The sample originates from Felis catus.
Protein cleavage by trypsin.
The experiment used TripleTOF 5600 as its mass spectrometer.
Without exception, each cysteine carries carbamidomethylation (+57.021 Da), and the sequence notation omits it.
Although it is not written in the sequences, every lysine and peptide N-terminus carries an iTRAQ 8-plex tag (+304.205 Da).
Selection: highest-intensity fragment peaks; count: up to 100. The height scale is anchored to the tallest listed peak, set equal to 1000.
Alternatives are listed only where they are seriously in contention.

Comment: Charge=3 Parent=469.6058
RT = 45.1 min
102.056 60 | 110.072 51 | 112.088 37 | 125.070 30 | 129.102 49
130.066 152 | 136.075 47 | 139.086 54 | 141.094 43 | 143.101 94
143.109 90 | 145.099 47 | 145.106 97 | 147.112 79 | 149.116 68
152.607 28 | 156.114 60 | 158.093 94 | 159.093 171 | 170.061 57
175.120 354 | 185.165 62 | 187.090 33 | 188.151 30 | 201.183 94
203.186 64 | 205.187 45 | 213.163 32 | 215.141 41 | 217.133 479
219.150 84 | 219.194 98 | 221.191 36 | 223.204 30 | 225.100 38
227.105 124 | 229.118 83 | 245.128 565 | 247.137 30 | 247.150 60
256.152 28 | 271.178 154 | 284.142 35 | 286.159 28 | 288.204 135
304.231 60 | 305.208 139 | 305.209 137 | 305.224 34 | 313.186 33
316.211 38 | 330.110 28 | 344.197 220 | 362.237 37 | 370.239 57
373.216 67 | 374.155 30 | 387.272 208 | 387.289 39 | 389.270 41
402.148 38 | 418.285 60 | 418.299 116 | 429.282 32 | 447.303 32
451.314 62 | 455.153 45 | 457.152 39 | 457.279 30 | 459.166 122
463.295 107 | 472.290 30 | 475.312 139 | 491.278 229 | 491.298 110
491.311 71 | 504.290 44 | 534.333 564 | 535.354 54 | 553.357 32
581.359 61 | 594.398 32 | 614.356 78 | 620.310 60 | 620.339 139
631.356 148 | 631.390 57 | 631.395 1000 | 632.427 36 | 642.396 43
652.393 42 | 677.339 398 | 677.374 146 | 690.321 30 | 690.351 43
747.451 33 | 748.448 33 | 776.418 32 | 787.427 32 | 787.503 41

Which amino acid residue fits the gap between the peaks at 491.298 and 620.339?
Gap of 129.041 observed, consistent with residue mass 129.043 for glutamate (E).

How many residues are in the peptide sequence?
It contains 9 residues.

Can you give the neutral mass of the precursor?
1405.796 Da [(m/z − 1.00728) × 3].

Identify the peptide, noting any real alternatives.
  WEGVPFVLR (99%)

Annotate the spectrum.
631.395: y5, 534.333: y4, 175.120: y1, 344.197: internal-VPF, 387.272: y3, 159.093: imm(W), 271.178: y2-NH3, 620.339: b2, 288.204: y2, 491.298: b1, 463.295: a1, 158.093: y1-NH3, 614.356: y5-NH3, 102.056: imm(E), 370.239: y3-NH3, 112.088: imm(R-NH3), 776.418: b4, 457.279: internal-PFVL

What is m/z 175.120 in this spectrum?
Peak at m/z 175.120, assigned y1: the last residue (R), charge 1+.